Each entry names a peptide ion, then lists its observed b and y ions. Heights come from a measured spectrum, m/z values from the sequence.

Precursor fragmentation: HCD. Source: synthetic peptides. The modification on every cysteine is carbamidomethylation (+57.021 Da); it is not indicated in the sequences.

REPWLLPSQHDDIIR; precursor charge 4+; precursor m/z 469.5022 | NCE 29
175.119 50 y1
285.145 40 b4^2
286.151 40 b2
288.203 20 y2
341.687 20 b5^2
360.853 170 y9^3
383.204 30 b3
384.704 90 y6^2
398.229 20 b6^2
398.547 20 y10^3
401.287 70 y3
448.733 30 y7^2
492.249 190 y8^2
516.314 70 y4
540.775 999 y9^2
554.301 10 b9^2
569.283 340 b4
597.317 120 y10^2
631.341 110 y5
682.367 679 b5
768.400 180 y6
795.451 60 b6
896.458 40 y7
983.490 80 y8
1080.543 20 y9

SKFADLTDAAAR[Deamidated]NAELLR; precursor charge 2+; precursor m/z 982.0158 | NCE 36
175.119 470 y1
216.134 999 b2
288.203 140 y2
363.203 709 b3
401.287 360 y3
434.240 450 b4
530.330 130 y4
549.267 500 b5
601.367 250 y5
662.351 230 b6
715.410 679 y6
763.398 100 b7
872.495 140 y7
878.425 130 b8
943.532 360 y8
949.463 70 b9
1014.569 320 y9
1020.500 50 b10
1085.606 460 y10
1091.537 40 b11
1200.633 280 y11
1301.681 330 y12
1414.765 120 y13
1529.792 90 y14
1600.829 60 y15
1747.897 20 y16

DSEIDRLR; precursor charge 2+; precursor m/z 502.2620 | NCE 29
175.119 160 y1
203.066 50 b2
288.203 60 y2
332.109 60 b3
336.711 120 y5^2
401.233 40 y6^2
444.304 50 y3
444.749 999 y7^2
445.193 20 b4
560.220 20 b5
716.321 40 b6
829.405 70 b7